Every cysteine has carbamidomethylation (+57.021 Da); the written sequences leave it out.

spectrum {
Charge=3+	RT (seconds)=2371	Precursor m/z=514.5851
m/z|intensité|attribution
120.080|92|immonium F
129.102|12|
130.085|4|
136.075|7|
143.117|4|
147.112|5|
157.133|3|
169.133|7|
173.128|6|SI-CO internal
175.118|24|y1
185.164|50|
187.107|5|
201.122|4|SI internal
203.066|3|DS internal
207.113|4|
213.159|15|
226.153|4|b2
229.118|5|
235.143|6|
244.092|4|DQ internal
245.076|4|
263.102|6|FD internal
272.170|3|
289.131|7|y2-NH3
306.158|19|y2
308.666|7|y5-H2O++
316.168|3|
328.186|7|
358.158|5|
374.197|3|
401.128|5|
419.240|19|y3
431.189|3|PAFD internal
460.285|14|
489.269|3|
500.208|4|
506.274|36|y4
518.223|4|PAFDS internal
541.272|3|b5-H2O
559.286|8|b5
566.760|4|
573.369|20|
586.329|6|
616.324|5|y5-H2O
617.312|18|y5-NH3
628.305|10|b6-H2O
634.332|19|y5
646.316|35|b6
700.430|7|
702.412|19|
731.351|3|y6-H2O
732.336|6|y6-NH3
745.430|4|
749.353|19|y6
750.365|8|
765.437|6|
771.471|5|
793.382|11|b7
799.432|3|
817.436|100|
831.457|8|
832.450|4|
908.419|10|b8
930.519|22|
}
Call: KPAFDSFDQSIMR
Estimated confidence: secure
Mods: none | Mass error: -0.6 ppm | Backbone bonds with an ion: 9 of 12 | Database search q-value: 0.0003 | Protein: Heat shock protein 110 (hsp-110, Q05036) | Protein positions: 655-667 | Protein's organism: Caenorhabditis elegans | Measured neutral mass: 1540.733 Da | Order not fixed by the main ion series: K1-P2, A3-D5

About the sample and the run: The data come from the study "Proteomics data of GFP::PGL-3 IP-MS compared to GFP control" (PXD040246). Sampled organism(s): Caenorhabditis elegans. Sample details: material: embryos; treatment: heat stress (26 °C); extract: GFP-Trap immunoprecipitation. Digested with trypsin. Which instrument and fragmentation? Orbitrap Exploris 480 and HCD.